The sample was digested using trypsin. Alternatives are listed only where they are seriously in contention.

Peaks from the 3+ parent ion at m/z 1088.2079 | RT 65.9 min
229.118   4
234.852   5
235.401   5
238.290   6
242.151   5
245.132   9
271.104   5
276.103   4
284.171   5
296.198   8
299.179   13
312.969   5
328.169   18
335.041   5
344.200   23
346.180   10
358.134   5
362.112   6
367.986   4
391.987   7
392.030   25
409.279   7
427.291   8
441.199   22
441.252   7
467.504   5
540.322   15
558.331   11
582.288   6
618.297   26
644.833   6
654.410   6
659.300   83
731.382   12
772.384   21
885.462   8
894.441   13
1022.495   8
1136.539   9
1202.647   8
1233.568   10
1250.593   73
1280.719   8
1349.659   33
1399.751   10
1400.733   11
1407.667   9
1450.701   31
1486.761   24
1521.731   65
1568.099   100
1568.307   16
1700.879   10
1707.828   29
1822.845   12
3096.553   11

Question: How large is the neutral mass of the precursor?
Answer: Taking the proton mass 1.00728 off the m/z and then multiplying by 3 gives 3261.602 Da.

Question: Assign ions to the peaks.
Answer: [(284.171, "y2"), (618.297, "y5"), (731.382, "y6"), (894.441, "y7"), (1022.495, "y8"), (1136.539, "y9"), (1250.593, "y10"), (1349.659, "y11"), (1450.701, "y12"), (1521.731, "y13"), (1707.828, "y15"), (1822.845, "y16"), (344.200, "b3"), (558.331, "b5"), (1233.568, "y10-17"), (540.322, "b5-18"), (229.118, "internal DI"), (242.151, "internal LQ"), (245.132, "internal LM"), (328.169, "internal MLT-18"), (346.180, "internal MLT"), (358.134, "internal QND"), (441.199, "internal PDID")]

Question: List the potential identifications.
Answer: VLMLTLQNDSPDIDSVATVNNQYLNYGHK (confidence 99%)

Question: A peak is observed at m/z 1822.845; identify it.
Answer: m/z 1822.845 corresponds to y16, i.e. the last 16 residues (DSVATVNNQYLNYGHK), charge 1+.

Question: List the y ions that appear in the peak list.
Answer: y2, y5, y6, y7, y8, y9, y10, y11, y12, y13, y15 and y16.